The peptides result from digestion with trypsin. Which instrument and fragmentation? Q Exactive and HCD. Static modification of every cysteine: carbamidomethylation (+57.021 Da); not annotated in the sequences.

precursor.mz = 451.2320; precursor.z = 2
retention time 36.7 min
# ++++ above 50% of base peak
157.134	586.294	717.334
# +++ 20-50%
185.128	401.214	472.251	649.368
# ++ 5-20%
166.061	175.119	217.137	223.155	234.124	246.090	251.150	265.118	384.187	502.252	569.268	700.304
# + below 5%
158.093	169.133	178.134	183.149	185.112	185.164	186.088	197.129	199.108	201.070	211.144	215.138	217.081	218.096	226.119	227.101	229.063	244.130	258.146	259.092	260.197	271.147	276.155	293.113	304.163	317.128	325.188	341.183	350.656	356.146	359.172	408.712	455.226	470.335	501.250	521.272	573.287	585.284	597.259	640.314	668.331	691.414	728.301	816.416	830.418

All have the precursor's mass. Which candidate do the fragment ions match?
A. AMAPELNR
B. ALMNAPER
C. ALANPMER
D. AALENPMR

The answer is B, ALMNAPER. Matched ions (b and y): 2 for A, 10 for B, 6 for C and 2 for D.

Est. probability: 99%
Peak labels: 157.134 a2, 158.093 y1-NH3, 175.119 y1, 185.128 b2, 186.088 int. NA, 199.108 int. PE-CO, 218.096 int. MN-CO, 227.101 int. PE, 246.090 int. MN, 304.163 y2, 317.128 int. MNA, 350.656 y6-NH3 2+, 359.172 y6 2+, 384.187 y3-NH3, 401.214 y3, 455.226 y4-NH3, 472.251 y4, 501.250 b5, 569.268 y5-NH3, 586.294 y5, 700.304 y6-NH3, 717.334 y6, 830.418 y7